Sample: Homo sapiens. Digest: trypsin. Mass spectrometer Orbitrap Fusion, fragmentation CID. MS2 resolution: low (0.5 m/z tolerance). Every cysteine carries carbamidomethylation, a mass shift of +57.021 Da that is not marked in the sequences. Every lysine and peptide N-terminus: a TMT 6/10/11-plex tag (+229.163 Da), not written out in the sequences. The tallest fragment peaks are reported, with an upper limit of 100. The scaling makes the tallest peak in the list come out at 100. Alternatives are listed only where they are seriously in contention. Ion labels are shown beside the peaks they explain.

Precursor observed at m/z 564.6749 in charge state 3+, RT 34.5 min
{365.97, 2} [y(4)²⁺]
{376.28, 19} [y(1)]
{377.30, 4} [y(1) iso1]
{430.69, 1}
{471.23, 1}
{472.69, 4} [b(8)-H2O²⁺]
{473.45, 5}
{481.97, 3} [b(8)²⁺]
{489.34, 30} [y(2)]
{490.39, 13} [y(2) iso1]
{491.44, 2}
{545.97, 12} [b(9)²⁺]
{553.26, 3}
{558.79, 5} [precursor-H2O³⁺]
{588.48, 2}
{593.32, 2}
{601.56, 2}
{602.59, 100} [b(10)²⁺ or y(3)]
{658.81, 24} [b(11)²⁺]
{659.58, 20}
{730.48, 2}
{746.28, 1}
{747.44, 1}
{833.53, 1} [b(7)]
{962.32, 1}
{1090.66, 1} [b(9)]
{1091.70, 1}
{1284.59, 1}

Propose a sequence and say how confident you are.
AIGGAFSEQILK
Chance of being right: 99%

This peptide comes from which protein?
NADP-dependent malic enzyme (ME1, P48163), residues 381 to 392.

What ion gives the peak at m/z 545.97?
Ion b(9)²⁺ is the peak at m/z 545.97: the first 9 residues (AIGGAFSEQ), charge 2+.

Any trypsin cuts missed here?
Missed sites: 0.